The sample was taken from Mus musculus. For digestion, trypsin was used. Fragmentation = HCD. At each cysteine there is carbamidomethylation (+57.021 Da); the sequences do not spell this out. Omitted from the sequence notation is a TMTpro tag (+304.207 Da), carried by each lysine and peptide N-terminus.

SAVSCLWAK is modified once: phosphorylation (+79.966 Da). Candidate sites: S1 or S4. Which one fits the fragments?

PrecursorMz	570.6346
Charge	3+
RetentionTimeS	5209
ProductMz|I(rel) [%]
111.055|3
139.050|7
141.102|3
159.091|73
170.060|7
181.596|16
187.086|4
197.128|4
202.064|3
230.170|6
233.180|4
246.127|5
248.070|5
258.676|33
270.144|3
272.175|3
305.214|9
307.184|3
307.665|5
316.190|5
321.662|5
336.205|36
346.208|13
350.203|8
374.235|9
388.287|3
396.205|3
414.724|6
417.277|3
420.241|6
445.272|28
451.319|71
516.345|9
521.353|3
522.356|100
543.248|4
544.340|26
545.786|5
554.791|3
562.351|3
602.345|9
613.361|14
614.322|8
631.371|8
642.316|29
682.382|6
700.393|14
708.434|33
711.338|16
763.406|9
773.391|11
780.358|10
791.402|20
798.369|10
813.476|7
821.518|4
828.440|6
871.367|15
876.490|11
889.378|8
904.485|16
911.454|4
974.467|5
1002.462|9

The ions b2 at 543.248 and b3 at 642.316 fit S1 and not S4. The site is S1, that is, S(ph)AVSCLWAK.

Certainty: 0.99
What each peak is: 451.319 -> y1 | 522.356 -> y2 | 708.434 -> y3 | 821.518 -> y4 | 543.248 -> b2 | 642.316 -> b3 | 889.378 -> b5 | 1002.462 -> b6 | 346.208 -> y3-NH3²⁺ | 445.272 -> b2-H3PO4 | 544.340 -> b3-H3PO4 | 631.371 -> b4-H3PO4 | 711.338 -> b4-H2O | 791.402 -> b5-H3PO4 | 871.367 -> b5-H2O | 904.485 -> b6-H3PO4 | 614.322 -> a3 | 974.467 -> a6 | 248.070 -> SC internal | 159.091 -> imm W | 305.214 -> tag ion